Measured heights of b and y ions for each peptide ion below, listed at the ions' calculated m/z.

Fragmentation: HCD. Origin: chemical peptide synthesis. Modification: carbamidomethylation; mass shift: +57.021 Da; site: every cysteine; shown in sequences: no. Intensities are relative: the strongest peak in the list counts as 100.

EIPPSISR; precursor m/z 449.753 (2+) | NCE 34
175.119 7 y1
243.134 1 b2
262.151 1 y2
340.187 100 b3
375.235 1 y3
462.267 1 y4
524.271 1 b5

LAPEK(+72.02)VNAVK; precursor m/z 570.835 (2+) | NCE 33
147.113 21 y1
185.128 9 b2
246.181 4 y2
282.181 1 b3
317.218 2 y3
365.727 1 y6++
430.248 1 y7++
431.261 6 y4
478.774 100 y8++
514.293 5 y9++
530.330 7 y5
730.446 19 y6
859.488 19 y7
956.541 30 y8

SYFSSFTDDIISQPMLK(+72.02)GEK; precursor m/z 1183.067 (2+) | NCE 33
147.113 42 y1
251.103 100 b2
333.177 38 y3
398.171 44 b3
533.293 61 y4
646.377 33 y5
874.470 61 y7
1202.645 35 y10

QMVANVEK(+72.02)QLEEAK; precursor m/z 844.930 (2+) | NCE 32
147.113 87 y1
218.150 53 y2
260.106 95 b2
347.193 38 y3
359.175 100 b3
430.212 30 b4
476.235 70 y4
544.255 4 b5
550.774 5 b9++
589.319 79 y5
630.328 4 y10++
643.323 28 b6
717.378 57 y6
917.494 16 y7
1046.536 56 y8
1145.605 15 y9
1213.625 3 b10
1259.648 9 y10
1330.685 12 y11
1342.667 4 b11
1429.753 9 y12

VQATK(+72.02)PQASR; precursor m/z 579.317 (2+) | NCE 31
175.119 32 y1
228.134 69 b2
262.151 8 y2
279.653 4 y5++
299.171 15 b3
333.188 7 y3
379.711 3 y6++
400.219 3 b4
430.235 2 y7++
461.247 2 y4
529.783 3 y9++
558.299 84 y5
600.335 2 b5
758.416 18 y6
859.463 38 y7
896.484 1 b8
930.500 100 y8
1058.559 2 y9

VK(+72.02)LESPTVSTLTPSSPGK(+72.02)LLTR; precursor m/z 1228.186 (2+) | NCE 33
175.119 15 y1
276.167 4 y2
300.192 62 b2
389.251 5 y3
413.276 21 b3
502.335 5 y4
542.318 7 b4
629.350 4 b5
702.451 1 y5
726.403 1 b6
759.472 1 y6
827.451 2 b7
856.525 23 y7
926.519 3 b8
943.557 6 y8
1030.589 4 y9
1127.642 100 y10
1228.690 25 y11
1341.774 17 y12
1425.784 1 b13
1442.821 19 y13
1512.816 3 b14
1529.853 46 y14
1628.922 9 y15
1729.969 3 y16
1827.022 26 y17
1914.054 9 y18